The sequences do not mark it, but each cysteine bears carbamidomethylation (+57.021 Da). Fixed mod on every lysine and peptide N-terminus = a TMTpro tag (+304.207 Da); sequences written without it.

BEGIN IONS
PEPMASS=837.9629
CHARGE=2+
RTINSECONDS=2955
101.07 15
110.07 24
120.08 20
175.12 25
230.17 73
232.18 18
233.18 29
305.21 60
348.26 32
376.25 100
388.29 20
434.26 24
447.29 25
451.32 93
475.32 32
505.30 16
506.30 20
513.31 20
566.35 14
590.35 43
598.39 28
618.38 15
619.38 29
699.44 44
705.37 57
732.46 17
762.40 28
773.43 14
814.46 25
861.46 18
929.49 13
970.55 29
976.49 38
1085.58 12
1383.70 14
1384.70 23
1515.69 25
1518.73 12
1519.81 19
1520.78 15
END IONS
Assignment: AVDDGVN[Deamidated]TFK
Confidence in the match: secure
Competing matches: none
Formula: C62[13C]14H121N13[15N]4O24
Calculated monoisotopic mass: 1673.9121 Da
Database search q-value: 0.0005
Protein: T-complex protein 1 subunit theta (CCT8, P50990)
Position in protein: 391-400
Neutral mass: 1673.911 Da
Order not fixed by the main ion series: none
Marked peaks: b1 376.25; y1 451.32; whole tag 305.21; b4 705.37; y3 699.44; b3 590.35; b7 976.49; a1 348.26; b2 475.32; y6 970.55; b5 762.40; y2 598.39; y4 814.46; F immonium 120.08; b6 861.46; y7 1085.58

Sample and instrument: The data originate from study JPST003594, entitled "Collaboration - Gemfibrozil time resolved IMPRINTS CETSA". The sample is from Homo sapiens. Conditions of this sample: strain: PC3; fraction: 5. enzyme=trypsin. Data were collected with HCD fragmentation on Q Exactive.